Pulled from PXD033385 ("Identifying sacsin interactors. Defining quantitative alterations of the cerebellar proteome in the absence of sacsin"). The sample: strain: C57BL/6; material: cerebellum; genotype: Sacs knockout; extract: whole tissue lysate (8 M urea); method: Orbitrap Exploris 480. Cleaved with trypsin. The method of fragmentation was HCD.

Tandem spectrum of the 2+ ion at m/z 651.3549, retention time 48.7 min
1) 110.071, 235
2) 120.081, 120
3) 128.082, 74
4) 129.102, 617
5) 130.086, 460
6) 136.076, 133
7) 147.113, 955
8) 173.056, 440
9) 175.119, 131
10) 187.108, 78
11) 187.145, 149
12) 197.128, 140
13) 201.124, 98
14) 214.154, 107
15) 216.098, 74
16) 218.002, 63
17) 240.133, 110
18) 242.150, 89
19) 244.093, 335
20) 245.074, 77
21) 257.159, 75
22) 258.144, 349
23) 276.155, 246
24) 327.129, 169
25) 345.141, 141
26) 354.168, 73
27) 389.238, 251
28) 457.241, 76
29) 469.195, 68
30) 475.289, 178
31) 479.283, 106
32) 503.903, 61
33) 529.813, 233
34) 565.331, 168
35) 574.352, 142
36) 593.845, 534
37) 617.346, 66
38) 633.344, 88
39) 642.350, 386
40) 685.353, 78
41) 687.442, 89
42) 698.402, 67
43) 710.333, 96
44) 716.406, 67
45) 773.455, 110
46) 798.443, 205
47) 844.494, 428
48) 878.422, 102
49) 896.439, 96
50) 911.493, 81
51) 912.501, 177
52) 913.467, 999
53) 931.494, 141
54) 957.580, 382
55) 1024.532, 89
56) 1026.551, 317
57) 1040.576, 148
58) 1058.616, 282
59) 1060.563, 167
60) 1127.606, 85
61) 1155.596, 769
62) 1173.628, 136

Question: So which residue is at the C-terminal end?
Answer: The residue is lysine (K).

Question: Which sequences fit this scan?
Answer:
1. DGATLARLDLEK (99%)

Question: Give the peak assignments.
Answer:
y1-18 129.102
y1-17 130.086
y1 147.113
b2 173.056
a3 216.098
b3 244.093
y2-18 258.144
y2 276.155
b4-18 327.129
b4 345.141
y3 389.238
b9^2 457.241
y8^2 479.283
y9^2 529.813
y10^2 565.331
y11^2 593.845
y5 617.346
p-18^2 642.350
b7 685.353
y6 773.455
b8 798.443
y7 844.494
b9-17 896.439
b9 913.467
y8 957.580
b10 1026.551
y9 1058.616
a11 1127.606
b11 1155.596

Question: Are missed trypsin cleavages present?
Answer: Cleavage was missed after R7, for a total of 1.

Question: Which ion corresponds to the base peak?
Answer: m/z 913.467 represents b9, namely the first 9 residues (DGATLARLD), charge 1+.

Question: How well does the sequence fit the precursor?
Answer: theoretical_mz=651.3566; error=-2.6 ppm.

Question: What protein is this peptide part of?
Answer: Alpha-internexin (INA, Q16352, Homo sapiens), residues 204 to 215; number of other genes with the same peptide: 1.